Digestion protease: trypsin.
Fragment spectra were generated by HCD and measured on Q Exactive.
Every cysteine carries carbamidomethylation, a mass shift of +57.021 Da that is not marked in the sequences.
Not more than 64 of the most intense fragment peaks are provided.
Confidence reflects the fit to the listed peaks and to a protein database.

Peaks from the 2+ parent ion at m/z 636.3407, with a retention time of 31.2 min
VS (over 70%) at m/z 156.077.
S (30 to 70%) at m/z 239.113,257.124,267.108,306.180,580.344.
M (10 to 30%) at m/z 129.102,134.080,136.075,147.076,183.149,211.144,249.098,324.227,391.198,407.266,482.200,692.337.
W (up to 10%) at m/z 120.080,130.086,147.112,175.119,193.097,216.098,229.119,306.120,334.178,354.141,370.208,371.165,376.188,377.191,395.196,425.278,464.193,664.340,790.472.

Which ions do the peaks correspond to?
156.077 is y1, 257.124 is y2, 370.208 is y3, 580.344 is y5, 267.108 is b2, 354.141 is b3, 482.200 is b4, 692.337 is b6, 395.196 is b7^2, 249.098 is b2-18, 464.193 is b4-18, 239.113 is a2, 664.340 is a6, 183.149 is PI-28 internal, 211.144 is PI internal, 216.098 is SQ internal, 324.227 is IPL internal, 425.278 is PLLT internal

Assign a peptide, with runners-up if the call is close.
HESQPIPLLTH
Confidence in the match: 0.99
Next best: none in contention

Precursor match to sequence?
Since the calculated m/z is 636.3408, the error works out to -0.1 ppm.

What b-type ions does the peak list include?
b2, b3, b4, b6 and b7.

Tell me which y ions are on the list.
y1, y2, y3 and y5.